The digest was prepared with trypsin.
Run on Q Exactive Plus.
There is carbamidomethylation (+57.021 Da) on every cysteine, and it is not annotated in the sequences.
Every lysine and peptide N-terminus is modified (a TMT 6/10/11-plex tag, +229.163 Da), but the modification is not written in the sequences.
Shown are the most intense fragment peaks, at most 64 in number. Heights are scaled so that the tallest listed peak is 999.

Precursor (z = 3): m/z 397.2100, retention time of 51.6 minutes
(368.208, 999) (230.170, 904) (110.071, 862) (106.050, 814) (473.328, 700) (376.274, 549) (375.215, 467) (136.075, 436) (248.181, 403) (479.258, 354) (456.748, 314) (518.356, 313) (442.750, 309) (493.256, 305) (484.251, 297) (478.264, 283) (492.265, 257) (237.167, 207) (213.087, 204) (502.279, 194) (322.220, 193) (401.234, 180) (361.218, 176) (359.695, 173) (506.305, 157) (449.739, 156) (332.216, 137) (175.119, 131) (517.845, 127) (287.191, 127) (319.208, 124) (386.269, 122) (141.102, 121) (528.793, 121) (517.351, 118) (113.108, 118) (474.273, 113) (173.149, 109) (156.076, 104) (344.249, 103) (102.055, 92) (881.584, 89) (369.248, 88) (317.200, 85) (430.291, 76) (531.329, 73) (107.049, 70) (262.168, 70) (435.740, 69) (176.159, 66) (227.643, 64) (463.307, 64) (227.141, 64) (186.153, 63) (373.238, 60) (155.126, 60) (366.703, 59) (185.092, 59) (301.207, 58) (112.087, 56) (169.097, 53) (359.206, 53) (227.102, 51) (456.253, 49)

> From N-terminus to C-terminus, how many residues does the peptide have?
Peptide length = 8 residues.

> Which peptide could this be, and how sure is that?
RHPDYSVS
Estimated probability: 0.99

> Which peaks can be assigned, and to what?
b4++ at 368.208, intact tag at 230.170, H immonium at 110.071, y1+ at 106.050, Y immonium at 136.075, b6++ at 493.256, b6-H2O++ at 484.251, b4-NH3++ at 359.695, b2-NH3+ at 506.305, b5++ at 449.739, b1+ at 386.269, b2++ at 262.168, R-NH3 immonium at 112.087, b4-H2O++ at 359.206

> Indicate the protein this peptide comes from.
Albumin (ALB, P35747), residues 360 to 367.

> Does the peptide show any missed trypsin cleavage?
Yes, 1: after R1.

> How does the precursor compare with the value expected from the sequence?
Calculated m/z: 397.2103; error: -0.7 ppm.